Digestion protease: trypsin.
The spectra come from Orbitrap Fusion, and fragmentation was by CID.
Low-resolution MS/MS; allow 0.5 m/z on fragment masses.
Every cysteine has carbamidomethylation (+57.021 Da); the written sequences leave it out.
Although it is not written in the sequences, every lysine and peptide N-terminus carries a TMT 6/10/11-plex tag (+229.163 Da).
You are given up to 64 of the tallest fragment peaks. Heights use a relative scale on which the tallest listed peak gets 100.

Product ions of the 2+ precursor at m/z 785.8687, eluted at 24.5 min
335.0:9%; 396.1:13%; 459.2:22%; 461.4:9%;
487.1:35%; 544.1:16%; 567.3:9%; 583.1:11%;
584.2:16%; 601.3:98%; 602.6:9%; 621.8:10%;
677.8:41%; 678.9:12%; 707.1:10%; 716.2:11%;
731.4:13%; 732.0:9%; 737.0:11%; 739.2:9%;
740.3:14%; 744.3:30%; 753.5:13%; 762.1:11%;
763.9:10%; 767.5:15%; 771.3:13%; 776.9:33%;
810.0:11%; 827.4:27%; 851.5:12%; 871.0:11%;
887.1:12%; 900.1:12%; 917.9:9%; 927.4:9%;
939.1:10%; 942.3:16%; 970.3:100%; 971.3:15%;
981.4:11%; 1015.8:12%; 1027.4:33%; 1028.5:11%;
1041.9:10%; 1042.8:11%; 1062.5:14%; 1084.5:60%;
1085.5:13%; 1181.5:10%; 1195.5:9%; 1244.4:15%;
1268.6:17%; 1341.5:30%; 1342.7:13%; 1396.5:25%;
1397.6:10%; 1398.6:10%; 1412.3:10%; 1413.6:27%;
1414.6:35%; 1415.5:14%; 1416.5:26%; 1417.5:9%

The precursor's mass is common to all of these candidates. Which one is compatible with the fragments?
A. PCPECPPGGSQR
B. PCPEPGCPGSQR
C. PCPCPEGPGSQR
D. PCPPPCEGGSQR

Chosen: C (PCPCPEGPGSQR).

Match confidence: 99%
Fragment annotation:
| m/z | ion |
|---|---|
| 459.2 | a(2) |
| 487.1 | b(2) |
| 544.1 | y(5) |
| 584.2 | b(3) |
| 601.3 | y(6) |
| 716.2 | a(4) |
| 744.3 | b(4) |
| 776.9 | p-H2O^2 |
| 827.4 | y(8) |
| 942.3 | a(6) |
| 970.3 | b(6) |
| 971.3 | b(6) M+1 |
| 1027.4 | b(7) |
| 1028.5 | b(7) M+1 |
| 1084.5 | y(10) |
| 1085.5 | y(10) M+1 |
| 1181.5 | b(9) |
| 1244.4 | y(11) |
| 1268.6 | b(10) |
| 1396.5 | b(11) |
| 1397.6 | b(11) M+1 |